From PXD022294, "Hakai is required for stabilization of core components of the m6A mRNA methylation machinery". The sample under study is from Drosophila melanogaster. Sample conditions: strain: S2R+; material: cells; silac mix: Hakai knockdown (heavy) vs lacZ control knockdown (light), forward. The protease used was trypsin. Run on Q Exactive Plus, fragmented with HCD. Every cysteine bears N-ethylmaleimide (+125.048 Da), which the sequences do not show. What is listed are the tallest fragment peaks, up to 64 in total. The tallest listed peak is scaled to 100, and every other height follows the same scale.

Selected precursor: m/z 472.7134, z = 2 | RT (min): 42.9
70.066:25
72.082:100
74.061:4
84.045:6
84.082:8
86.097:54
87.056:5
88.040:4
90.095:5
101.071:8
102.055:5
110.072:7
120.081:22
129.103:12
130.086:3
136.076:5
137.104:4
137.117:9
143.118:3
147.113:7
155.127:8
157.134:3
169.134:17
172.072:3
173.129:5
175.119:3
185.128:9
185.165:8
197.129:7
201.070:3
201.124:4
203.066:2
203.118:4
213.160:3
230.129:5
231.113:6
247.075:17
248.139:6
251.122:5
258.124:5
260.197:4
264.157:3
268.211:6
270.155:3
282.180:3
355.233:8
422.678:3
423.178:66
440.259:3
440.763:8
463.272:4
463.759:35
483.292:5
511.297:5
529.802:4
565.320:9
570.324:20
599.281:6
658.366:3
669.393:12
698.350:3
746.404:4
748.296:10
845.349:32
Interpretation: VPDR[Label:13C(6)15N(4)]GYC, 75%
Annotated peaks: {"70.066": "immonium P", "72.082": "immonium V", "88.040": "immonium D", "136.076": "immonium Y", "169.134": "a2", "197.129": "b2", "247.075": "y1", "423.178": "y6^2", "599.281": "int. PDR[Label:13C(6)15N(4)]GY", "698.350": "b6", "748.296": "y5", "845.349": "y6"}